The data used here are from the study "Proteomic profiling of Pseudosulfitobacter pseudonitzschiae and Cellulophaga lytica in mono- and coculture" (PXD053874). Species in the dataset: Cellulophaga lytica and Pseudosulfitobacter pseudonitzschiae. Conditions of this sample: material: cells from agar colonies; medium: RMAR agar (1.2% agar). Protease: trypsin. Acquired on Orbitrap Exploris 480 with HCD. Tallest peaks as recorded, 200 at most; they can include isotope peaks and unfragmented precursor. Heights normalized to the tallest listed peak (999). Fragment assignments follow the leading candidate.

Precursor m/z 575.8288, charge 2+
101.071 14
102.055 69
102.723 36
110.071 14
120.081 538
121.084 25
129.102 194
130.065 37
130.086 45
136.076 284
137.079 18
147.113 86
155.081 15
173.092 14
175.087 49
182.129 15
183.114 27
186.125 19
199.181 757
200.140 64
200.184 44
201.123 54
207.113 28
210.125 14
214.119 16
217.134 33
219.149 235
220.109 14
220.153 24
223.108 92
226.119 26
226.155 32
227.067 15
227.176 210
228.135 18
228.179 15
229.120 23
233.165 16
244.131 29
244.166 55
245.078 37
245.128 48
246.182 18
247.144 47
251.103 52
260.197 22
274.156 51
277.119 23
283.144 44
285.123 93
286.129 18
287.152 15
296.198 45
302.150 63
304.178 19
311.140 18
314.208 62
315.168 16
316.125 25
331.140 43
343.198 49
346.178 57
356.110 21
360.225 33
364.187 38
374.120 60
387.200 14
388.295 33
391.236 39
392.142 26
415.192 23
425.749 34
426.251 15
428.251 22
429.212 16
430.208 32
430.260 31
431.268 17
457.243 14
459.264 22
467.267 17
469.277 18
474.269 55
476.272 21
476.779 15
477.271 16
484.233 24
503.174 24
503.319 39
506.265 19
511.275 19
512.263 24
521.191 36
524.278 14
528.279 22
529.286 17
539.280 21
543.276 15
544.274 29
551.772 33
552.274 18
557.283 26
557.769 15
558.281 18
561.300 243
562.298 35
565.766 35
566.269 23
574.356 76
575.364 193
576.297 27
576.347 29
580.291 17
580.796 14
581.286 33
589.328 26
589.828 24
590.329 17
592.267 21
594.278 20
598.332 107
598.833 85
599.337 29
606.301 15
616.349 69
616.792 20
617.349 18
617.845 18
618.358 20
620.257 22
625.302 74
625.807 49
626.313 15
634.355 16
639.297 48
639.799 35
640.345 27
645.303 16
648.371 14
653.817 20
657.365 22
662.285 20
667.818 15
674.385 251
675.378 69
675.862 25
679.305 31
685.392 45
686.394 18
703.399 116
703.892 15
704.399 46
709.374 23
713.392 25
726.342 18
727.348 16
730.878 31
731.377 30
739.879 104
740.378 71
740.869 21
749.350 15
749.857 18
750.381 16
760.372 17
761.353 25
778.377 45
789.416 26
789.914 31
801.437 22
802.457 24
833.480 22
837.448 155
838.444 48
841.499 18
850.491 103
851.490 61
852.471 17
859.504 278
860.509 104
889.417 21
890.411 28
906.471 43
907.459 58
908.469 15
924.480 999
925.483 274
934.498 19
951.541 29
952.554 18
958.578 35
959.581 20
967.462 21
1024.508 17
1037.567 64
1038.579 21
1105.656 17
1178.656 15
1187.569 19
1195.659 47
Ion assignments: 129.102 -> y1-H2O+ | 130.086 -> y1-NH3+ | 136.076 -> Imm-Y | 137.079 -> Imm-Y iso1 | 147.113 -> y1+ | 183.114 -> int IS-H2O | 186.125 -> int NV-CO | 199.181 -> a2+ | 200.184 -> a2+ iso1 | 201.123 -> int IS | 214.119 -> int NV | 223.108 -> int SY-CO | 227.176 -> b2+ | 228.179 -> b2+ iso1 | 246.182 -> y2+ | 251.103 -> int SY | 296.198 -> b3-H2O+ | 314.208 -> b3+ | 315.168 -> int LSN | 316.125 -> int SNN | 343.198 -> y3-NH3+ | 346.178 -> int ISY-H2O | 360.225 -> y3+ | 364.187 -> int ISY | 415.192 -> int SNNV | 429.212 -> int LSNN | 457.243 -> y4-NH3+ | 459.264 -> b4-H2O+ | 474.269 -> y4+ | 477.271 -> int ISYL | 544.274 -> y5-NH3+ | 561.300 -> y5+ | 562.298 -> y5+ iso1 | 674.385 -> y6+ | 837.448 -> y7+ | 838.444 -> y7+ iso1 | 906.471 -> y8-H2O+ | 907.459 -> y8-NH3+ | 908.469 -> y8-NH3+ iso1 | 924.480 -> y8+ | 925.483 -> y8+ iso1 | 1037.567 -> y9+ | 1038.579 -> y9+ iso1
Match: LISYLSNNVK
Conf.: 99%
Could also be: none close
Modified residues: none
Elemental formula: C52H87N13O16
Monoisotopic mass: 1149.6394 Da
Intensity explained: 44%
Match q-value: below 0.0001
Observed mass: 1149.643 Da
Order taken from the database: none
Probable second peptide in the scan: FVEDEFVPKKDFPK/3 at m/z 575.64, with 244.166 -> y2+ | 247.144 -> b2+ | 391.236 -> y3+ | 506.265 -> y4+ | 620.257 -> b5+ | 634.355 -> y5+ | 859.504 -> y7+ | 958.578 -> y8+